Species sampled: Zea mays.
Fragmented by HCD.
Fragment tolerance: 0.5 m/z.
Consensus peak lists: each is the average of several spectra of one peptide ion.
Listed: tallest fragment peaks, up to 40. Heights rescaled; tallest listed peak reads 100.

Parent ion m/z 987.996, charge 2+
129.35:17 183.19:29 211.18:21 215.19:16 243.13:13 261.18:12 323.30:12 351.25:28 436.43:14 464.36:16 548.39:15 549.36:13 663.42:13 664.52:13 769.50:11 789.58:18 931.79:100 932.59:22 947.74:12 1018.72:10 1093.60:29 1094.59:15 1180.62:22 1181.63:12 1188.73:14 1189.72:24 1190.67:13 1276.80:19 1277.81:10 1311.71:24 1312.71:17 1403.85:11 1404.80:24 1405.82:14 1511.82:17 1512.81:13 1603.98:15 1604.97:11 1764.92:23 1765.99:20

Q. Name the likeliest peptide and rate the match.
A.
#1 LPPGVTVMSPFADDSSLNK [99%]

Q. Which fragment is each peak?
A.
  183.19 a2
  211.18 b2
  243.13 y2-H2O
  261.18 y2
  436.43 a5
  464.36 b5
  548.39 y5
  663.42 y6
  664.52 b7
  931.79 y18^2+
  1093.60 y10
  1094.59 y10 iso1
  1180.62 y11
  1181.63 y11 iso1
  1311.71 y12
  1511.82 y14
  1512.81 y14 iso1
  1764.92 y17
  1765.99 y17 iso1

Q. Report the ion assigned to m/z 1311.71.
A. The peak at m/z 1311.71 is y12: the last 12 residues (MSPFADDSSLNK), charge 1+.

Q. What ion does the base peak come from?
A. The ion y18^2+ accounts for m/z 931.79: the last 18 residues (PPGVTVMSPFADDSSLNK), charge 2+.

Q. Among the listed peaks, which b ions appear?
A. b2, b5 and b7.

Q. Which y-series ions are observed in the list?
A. y2, y5, y6, y10, y11, y12, y14, y17 and y18.